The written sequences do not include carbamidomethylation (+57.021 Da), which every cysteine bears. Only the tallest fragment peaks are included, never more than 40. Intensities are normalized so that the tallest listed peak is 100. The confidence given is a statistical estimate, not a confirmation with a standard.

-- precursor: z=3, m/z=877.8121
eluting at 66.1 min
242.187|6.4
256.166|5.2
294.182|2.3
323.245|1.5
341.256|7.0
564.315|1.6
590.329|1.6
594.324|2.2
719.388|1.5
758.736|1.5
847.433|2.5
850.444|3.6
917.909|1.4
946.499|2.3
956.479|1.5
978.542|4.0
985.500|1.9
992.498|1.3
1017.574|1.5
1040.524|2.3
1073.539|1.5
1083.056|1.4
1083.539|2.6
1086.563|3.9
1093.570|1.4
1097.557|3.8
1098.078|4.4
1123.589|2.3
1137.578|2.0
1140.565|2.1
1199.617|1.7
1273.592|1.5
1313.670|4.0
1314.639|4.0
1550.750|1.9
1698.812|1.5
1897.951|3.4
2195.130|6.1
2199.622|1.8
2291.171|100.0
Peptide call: LKVPPS[Formyl]IAQFSQTLDKNTAAQAFK
Match confidence: 15%
Runners-up: LKVPPSIAQFS[Formyl]QTLDKNTAAQAFK - 15%; LKVPPSIAQFSQT[Formyl]LDKNTAAQAFK - 10%
The fragments leave the site open.
Observed mass: 2630.414 Da
Peak labels for the first candidate: 242.187 (b2) | 294.182 (y2) | 323.245 (b3-H2O) | 341.256 (b3) | 564.315 (y5) | 590.329 (b11-NH3²⁺) | 850.444 (y8) | 978.542 (y9) | 1040.524 (y19-NH3²⁺) | 1093.570 (y10) | 1097.557 (y20²⁺) | 1137.578 (y21-NH3²⁺) | 2291.171 (y21)

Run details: The sample was prepared from Candida albicans. The sample: strain: T0; genotype: wild type; material: cells; medium: YPD; time: exponential phase (OD 1.0-1.5). Enzyme used for proteolysis: trypsin. Spectra from Q Exactive.